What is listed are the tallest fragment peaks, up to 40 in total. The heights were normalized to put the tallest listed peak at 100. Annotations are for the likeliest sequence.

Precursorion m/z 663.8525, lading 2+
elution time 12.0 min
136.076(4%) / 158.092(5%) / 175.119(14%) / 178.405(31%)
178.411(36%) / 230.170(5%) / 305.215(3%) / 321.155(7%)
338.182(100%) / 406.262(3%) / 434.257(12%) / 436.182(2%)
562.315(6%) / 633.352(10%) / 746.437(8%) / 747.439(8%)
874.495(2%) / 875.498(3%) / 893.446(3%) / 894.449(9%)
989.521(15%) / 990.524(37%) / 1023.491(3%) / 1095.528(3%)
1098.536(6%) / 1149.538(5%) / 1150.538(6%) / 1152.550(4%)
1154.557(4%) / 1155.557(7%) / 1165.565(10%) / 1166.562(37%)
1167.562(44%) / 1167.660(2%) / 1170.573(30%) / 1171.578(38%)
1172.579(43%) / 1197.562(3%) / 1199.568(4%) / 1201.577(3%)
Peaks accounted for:
- y1+ +R, 175.119
- y2+ +Y, 338.182
- y7+, 893.446
- b1+ +(tmtpro)-E, 434.257
- b2+ +Q, 562.315
- b3+ +A, 633.352
- b4+ +L, 746.437
- b5+ +Q, 874.495
- b6+ +D, 989.521
- y1-NH3+, 158.092
- y2-NH3+, 321.155
- y3-NH3+, 436.182
- a1+, 406.262
- imm. Y, 136.076
- tag ion, 305.215
- b5+ 13C, 875.498
Top candidate: (tmtpro)-EQALQDYR
Certainty: 99%
Runners-up: -
PTMs: a TMTpro tag on the N-terminus
Mass error: +0.3 ppm
Bonds covered: 7 of 7
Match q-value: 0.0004
Protein match: Bridging integrator 3 (BIN3, Q9NQY0)
Location: 129-136
Taxon: Homo sapiens

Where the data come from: Organism of origin: Homo sapiens. Experimental condition: strain: HCT116; material: cell lysate; extract: soluble fraction after 48-58 °C heat gradient; multiplexed treatments: water control, O-acetyl-ADP-ribose, ADP-ribose, nicotinamide, NAD, AMP (1 mM each). Peptides were produced with trypsin as the protease. Fragmentation: HCD; instrument: Orbitrap Fusion Lumos.